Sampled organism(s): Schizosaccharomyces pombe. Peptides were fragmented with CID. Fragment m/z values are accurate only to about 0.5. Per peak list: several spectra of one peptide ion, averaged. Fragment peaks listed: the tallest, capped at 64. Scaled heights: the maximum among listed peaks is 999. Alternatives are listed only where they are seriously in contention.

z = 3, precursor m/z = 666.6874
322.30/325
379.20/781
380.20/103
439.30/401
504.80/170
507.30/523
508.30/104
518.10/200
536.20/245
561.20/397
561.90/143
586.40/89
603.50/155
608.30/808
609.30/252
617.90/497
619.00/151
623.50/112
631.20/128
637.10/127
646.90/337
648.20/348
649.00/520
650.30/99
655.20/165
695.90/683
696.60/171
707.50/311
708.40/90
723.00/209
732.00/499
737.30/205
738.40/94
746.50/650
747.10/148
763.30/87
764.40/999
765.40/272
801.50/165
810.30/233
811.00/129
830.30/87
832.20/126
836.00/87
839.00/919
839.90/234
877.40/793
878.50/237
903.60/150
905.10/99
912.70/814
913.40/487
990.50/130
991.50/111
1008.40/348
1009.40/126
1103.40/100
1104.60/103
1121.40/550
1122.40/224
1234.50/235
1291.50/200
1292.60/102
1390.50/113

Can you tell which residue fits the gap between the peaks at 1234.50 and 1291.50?
The interval measures 57.00 and matches glycine (G), residue mass 57.02.

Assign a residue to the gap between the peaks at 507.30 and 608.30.
The gap equals 101.00 and corresponds to threonine (T), which has a residue mass of 101.05.

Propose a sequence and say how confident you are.
TAYSIINNMIIGVTQGFR
Confidence: secure

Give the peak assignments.
322.30 [y2]; 379.20 [y3]; 380.20 [y3 13C]; 439.30 [y8^2 or b8^2]; 504.80 [b9^2]; 507.30 [y4]; 508.30 [y4 13C]; 536.20 [b5]; 561.20 [b10^2 or y10^2]; 608.30 [y5]; 609.30 [y5 13C]; 617.90 [b11^2]; 695.90 [b13^2]; 707.50 [y6]; 708.40 [y6 13C]; 723.00 [y13-18^2]; 732.00 [y13^2]; 746.50 [b14^2]; 763.30 [b7]; 764.40 [y7]; 765.40 [y7 13C]; 801.50 [b15-18^2]; 810.30 [b15^2]; 832.20 [y15^2]; 839.00 [b16^2]; 877.40 [y8 or b8]; 903.60 [b17-18^2]; 912.70 [b17^2]; 913.40 [y16^2]; 990.50 [y9]; 1008.40 [b9]; 1009.40 [b9 13C]; 1121.40 [b10 or y10]; 1234.50 [b11]; 1291.50 [b12]; 1292.60 [b12 13C]

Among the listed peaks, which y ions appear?
y2, y3, y4, y5, y6, y7, y9, y13, y15 and y16.

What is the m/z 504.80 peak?
m/z 504.80 is identified as b9^2, representing the first 9 residues (TAYSIINNM), charge 2+.